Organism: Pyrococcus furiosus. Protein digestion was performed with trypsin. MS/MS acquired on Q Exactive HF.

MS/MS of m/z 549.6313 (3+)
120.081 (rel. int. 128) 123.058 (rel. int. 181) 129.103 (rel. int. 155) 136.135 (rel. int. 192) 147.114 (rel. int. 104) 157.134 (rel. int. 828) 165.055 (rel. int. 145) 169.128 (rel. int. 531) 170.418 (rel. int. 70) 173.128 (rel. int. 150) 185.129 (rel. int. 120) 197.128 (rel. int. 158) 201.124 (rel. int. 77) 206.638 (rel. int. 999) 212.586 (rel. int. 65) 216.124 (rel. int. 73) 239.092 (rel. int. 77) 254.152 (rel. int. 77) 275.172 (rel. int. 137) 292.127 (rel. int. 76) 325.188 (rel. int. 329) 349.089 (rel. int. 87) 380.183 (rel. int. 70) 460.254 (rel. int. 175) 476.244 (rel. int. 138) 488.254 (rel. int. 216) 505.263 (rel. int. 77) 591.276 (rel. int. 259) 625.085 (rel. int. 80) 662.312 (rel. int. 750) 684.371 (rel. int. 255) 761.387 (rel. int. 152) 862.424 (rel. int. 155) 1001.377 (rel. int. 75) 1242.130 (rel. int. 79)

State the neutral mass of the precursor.
The neutral mass is 1645.872 Da, from (m/z − 1.00728) × 3.

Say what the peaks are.
147.11 is y1 +K, 275.17 is y3 +GA, 476.24 is y5 +NS, 591.28 is y6 +D, 662.31 is y7 +A, 761.39 is y8 +V, 862.42 is y9 +T, 488.25 is y10++ +L, 185.13 is b2 +AL, 129.10 is y1-H2O, 201.12 is y2-NH3, 157.13 is a2, 197.13 is PV internal, 254.15 is PVG internal, 292.13 is GAY internal, 325.19 is PVGA internal

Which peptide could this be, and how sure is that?
#1 ALPVGAYLTVADNSGAK, 0.99

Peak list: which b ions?
b2.

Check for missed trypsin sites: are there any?
No missed cleavages.

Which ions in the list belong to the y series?
y1, y3, y5, y6, y7, y8, y9 and y10.